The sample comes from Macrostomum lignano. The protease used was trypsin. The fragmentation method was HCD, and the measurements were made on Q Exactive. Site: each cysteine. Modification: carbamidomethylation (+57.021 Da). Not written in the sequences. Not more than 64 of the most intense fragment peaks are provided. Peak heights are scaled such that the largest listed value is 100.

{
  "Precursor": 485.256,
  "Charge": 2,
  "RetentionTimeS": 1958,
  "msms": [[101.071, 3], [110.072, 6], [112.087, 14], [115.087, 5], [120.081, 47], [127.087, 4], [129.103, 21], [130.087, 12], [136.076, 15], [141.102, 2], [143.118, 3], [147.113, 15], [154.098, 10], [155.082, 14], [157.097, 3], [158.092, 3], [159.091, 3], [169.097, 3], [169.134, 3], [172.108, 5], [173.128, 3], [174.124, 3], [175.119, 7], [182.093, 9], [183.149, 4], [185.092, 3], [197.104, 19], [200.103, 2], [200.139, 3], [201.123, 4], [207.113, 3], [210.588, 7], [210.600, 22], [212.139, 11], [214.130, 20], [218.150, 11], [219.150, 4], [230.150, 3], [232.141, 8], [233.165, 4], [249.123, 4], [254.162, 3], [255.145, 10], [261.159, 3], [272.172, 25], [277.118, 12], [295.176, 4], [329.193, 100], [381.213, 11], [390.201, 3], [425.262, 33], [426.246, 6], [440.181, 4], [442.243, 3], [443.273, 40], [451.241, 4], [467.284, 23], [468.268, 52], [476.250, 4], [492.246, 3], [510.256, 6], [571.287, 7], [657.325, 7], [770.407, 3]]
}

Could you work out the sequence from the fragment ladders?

Precursor (2+) at m/z 485.256: neutral mass 968.497 Da.

y-ion series, C-terminus onward, starting at 19.018 (water plus a proton):
y1 147.113: +128.095 = K
y2 218.150: +71.037 = A
y3 381.213: +163.063 = Y
y4 510.256: +129.043 = E
y5 657.325: +147.069 = F
y6 770.407: +113.082 = L/I
Last y -> MH+ (whole peptide): 199.10 = perhaps A + Q (order unknown)

That gives [199.10]LFEYAK; these steps do not settle the rest. Any L could be I.

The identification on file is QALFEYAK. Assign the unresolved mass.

The gap of 199.10 is QA, calculated 199.096.
Calculated mass 968.497 Da; observed 968.497 Da.

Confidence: 99%
Matched peaks: 101.071 [a(1)] | 120.081 [Imm-F] | 129.103 [y(1)-H2O] | 130.087 [y(1)-NH3] | 136.076 [Imm-Y] | 147.113 [y(1)] | 172.108 [a(2)] | 182.093 [b(2)-H2O] | 200.103 [b(2)] | 200.139 [y(2)-H2O] | 201.123 [y(2)-NH3] | 218.150 [y(2)] | 295.176 [b(3)-H2O] | 381.213 [y(3)] | 390.201 [internal LFE] | 440.181 [internal FEY] | 442.243 [b(4)-H2O] | 476.250 [precursor-H2O^2] | 492.246 [y(4)-H2O] | 510.256 [y(4)] | 571.287 [b(5)-H2O] | 657.325 [y(5)] | 770.407 [y(6)]